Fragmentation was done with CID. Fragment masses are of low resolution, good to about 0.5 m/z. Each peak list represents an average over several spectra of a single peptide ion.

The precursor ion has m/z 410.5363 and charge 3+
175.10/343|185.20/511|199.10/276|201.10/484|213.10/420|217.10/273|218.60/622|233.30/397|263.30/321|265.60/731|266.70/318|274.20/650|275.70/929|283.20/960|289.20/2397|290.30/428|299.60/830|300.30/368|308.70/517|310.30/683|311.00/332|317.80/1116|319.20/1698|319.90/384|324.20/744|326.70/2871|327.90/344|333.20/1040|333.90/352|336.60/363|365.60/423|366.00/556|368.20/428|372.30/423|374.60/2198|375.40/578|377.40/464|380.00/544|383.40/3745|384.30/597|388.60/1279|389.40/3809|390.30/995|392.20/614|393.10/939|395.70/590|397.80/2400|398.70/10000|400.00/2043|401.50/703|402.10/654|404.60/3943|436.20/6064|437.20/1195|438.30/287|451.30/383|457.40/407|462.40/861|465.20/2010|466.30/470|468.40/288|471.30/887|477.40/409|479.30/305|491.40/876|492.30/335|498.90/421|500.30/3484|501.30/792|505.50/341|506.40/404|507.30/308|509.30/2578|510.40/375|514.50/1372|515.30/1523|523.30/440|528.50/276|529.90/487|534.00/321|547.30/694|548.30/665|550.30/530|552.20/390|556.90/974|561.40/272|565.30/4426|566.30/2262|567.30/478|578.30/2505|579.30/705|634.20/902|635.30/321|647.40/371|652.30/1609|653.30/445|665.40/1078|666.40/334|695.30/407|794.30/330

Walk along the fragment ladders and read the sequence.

The precursor ion (m/z 410.5363, charge 3+) has a neutral mass of 1228.587 Da.

y series, C-terminal end first, starting from the mass of water plus a proton (19.018):
y1 175.10: +156.08 = R
y2 289.20: +114.10 = N
y3 436.20: +147.00 = tentatively F, or M(+15.99)
y4 565.30: +129.10 = E
y5 652.30: +87.00 = S
From the last y ion to the whole peptide (MH+): 577.29 = a stretch of undetermined residues

Reading from the N-terminal end, the b series starts at a proton (1.007):
b2 213.10: +212.09 = possibly D + P, or L/I + V
b4 465.20: +252.10 = possibly D + H
b5 578.30: +113.10 = L/I
b6 665.40: +87.10 = S

Sequence with mass gaps: (212.09 Da)(252.10 Da)LSE(147.00 Da)NR. I and L are not distinguished.

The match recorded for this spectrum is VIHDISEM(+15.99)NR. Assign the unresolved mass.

212.09: VI, 212.152 by calculation
252.10: HD, 252.086 by calculation
147.00: M(+15.99), 147.035 by calculation
Peptide mass: 1228.587 Da (calculated).

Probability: 99%
Peak identities:
  175.10 y1
  289.20 y2
  436.20 y3
  565.30 y4
  283.20 y4^2
  652.30 y5
  326.70 y5^2
  383.40 y6^2
  509.30 y8^2
  213.10 b2
  465.20 b4
  578.30 b5
  665.40 b6
  333.20 b6^2
  397.80 b7^2
  471.30 b8^2
  547.30 y4-18
  317.80 y5-18^2
  500.30 y8-18^2
  556.90 y9-18^2
  462.40 b8-18^2
  185.20 a2
  404.60 precursor-18^3
  437.20 y3 13C
  466.30 b4 13C
  579.30 b5 13C
  653.30 y5 13C
  666.40 b6 13C